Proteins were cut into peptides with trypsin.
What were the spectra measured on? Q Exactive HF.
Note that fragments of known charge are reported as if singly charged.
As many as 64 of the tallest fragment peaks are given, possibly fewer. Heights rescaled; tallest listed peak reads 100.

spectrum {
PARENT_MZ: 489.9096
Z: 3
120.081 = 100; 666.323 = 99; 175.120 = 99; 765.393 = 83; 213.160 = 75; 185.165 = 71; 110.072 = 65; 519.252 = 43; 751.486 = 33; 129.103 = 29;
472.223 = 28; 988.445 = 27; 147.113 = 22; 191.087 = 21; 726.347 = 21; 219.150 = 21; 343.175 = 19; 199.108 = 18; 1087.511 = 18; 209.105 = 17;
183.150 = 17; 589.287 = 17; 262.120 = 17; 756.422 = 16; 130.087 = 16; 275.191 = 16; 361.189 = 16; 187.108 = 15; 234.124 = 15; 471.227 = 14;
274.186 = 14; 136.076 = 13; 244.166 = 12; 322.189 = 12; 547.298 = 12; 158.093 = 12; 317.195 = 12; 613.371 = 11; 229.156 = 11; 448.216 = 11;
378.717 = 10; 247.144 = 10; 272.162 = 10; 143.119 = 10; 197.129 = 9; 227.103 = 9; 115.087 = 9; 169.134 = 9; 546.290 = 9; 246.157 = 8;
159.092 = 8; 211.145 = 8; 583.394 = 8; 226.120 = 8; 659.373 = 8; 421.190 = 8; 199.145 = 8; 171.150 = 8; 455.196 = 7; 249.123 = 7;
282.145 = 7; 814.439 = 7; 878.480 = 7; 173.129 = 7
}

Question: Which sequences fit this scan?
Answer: (-17.03)-QAVVVFDHGYHGR [secure, 99%]

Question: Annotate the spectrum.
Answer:
immonium H 110.072
immonium F 120.081
immonium Y 136.076
y1-NH3 158.093
y1 175.120
b3 282.145
y7^2+ 421.190
y5 589.287
y6 726.347
y8 988.445
y9 1087.511

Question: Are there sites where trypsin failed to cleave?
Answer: Zero.

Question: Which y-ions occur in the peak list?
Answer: y1, y5, y6, y7, y8 and y9.

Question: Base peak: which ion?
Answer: m/z 120.081 is labelled immonium F, which refers to the immonium ion of phenylalanine.

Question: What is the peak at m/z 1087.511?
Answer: Ion y9 is the peak at m/z 1087.511: the last 9 residues (VFDHGYHGR), charge 1+.